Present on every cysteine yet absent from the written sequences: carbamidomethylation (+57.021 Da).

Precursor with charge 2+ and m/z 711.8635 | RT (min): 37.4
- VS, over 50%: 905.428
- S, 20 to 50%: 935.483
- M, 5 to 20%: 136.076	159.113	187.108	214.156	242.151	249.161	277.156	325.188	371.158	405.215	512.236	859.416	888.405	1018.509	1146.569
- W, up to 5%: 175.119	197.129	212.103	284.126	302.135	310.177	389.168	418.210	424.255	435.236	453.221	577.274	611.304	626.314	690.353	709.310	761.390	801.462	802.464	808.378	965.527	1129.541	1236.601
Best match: SVDSVPNLVSDYK
Match confidence: 0.90
Modifications: none; Theoretical neutral mass: 1421.7038 Da; Error: +6.1 ppm; Backbone bonds with an ion: 7 of 12; From protein: All-trans-retinol dehydrogenase [NAD(+)] ADH4 (Adh4, Q9QYY9); Protein's organism: Mus musculus; Observed mass: 1421.712 Da; Order not shown by the fragments: S1-V2, P6-L8, S10-D11, Y12-K13
Marked peaks:
935.48	y8
159.11	a2
136.08	imm Y
371.16	b4-H2O
187.11	b2
512.24	y4
325.19	internal PNL
302.14	b3
626.31	internal PNLVSD
1236.60	y11
310.18	y2
611.30	y5
284.13	b3-H2O
424.26	internal VPNL
389.17	b4

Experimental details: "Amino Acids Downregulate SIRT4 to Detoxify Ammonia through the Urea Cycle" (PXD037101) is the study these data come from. The biological source of the sample is Mus musculus. The study asks how amino acids regulate ammonia removal and shows that SIRT4 removes lysine carbamylation from ornithine transcarbamylase (OTC K307) to inactivate it. These two runs are carbamyl-lysine-enriched peptide analyses of mouse liver, used to screen for carbamylated proteins. Experimental condition: material: liver; extract: carbamyl-lysine peptide immunoenrichment. The proteins underwent trypsin digestion. How were the spectra acquired? On Orbitrap Fusion Lumos, using HCD.